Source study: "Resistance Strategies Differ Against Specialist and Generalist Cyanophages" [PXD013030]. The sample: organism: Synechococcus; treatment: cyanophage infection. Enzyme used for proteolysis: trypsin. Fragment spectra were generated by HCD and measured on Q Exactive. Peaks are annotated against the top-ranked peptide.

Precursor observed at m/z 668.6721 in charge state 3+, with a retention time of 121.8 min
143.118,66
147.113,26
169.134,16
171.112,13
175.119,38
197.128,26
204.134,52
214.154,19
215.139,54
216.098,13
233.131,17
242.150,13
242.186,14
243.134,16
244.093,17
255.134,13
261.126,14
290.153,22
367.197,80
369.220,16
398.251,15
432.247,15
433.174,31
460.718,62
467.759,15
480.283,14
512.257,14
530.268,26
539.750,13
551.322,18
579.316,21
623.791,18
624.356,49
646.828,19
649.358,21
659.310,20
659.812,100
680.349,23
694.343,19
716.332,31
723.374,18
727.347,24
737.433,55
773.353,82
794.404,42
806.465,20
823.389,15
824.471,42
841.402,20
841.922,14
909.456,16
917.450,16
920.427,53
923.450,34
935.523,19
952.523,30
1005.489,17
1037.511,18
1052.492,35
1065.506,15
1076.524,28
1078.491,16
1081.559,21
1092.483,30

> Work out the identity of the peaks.
ion	m/z
a1	143.118
y1	147.113
b1	171.112
y2	204.134
a2	214.154
internal EL-CO	215.139
internal SQ	216.098
b2	242.150
internal EL	243.134
internal EN	244.093
y3	367.197
b6^2	369.220
b3	398.251
b8-H2O^2	467.759
y4	480.283
y5	551.322
b5	624.356
y6	680.349
b12^2	727.347
b6	737.433
y7	794.404
b7-H2O	806.465
b7	824.471
y16^2	917.450
y8	923.450
b8	952.523
y9	1052.492
b9	1081.559

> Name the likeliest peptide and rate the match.
- (+57.02)-LARPELSQEENEAIYGK (85%)